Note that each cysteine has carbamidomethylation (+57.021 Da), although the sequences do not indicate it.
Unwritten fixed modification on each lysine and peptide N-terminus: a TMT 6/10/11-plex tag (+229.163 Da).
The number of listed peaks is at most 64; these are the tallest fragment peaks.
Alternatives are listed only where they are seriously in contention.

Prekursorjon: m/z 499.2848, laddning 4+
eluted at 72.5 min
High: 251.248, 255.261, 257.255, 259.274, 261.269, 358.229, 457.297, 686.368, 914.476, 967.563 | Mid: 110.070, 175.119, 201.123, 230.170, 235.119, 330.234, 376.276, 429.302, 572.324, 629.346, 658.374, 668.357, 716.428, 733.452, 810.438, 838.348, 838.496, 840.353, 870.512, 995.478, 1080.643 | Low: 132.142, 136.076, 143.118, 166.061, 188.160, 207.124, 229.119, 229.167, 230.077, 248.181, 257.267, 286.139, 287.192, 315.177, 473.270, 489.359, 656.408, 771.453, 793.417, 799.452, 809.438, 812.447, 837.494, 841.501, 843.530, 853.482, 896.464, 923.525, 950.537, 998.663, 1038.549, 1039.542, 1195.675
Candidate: GAVDGGLDIPHSNKR
Confidence: 0.99
Theoretical neutral mass: 1993.1111 Da
Error: -0.5 ppm
Intensity explained: 54%
Bond coverage: 12 of 14
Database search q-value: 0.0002
Protein's organism: Mytilus galloprovincialis
Neutral mass: 1993.110 Da
Residues whose order the peaks leave open: S12-K14
Fragment annotation: [(175.119, "y1+"), (733.452, "y4+"), (870.512, "y5+"), (967.563, "y6+"), (1080.643, "y7+"), (1195.675, "y8+"), (287.192, "b1+"), (358.229, "b2+"), (457.297, "b3+"), (572.324, "b4+"), (629.346, "b5+"), (686.368, "b6+"), (799.452, "b7+"), (914.476, "b8+"), (716.428, "y4-NH3+"), (853.482, "y5-NH3+"), (950.537, "y6-NH3+"), (810.438, "y13-NH3++"), (668.357, "b6-H2O+"), (896.464, "b8-H2O+"), (330.234, "a2+"), (429.302, "a3+"), (658.374, "a6+"), (771.453, "a7+"), (201.123, "internal LD-CO"), (207.124, "internal PH-CO"), (229.119, "internal LD"), (230.077, "internal DGG"), (235.119, "internal PH"), (286.139, "internal AVD"), (110.070, "imm. H"), (230.170, "intact tag")]

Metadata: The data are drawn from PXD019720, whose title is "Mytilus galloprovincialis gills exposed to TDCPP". The analysed material came from Mytilus galloprovincialis. Experimental condition: run type: fraction series; material: gills; mixed conditions: control, solvent control (acetone) and TDCPP 10 µg/L at 7 and 28 days; extract: high pH reversed-phase peptide fraction; fraction: fraction 7. Protein digestion was performed with trypsin. Acquisition instrument: LTQ Orbitrap Elite.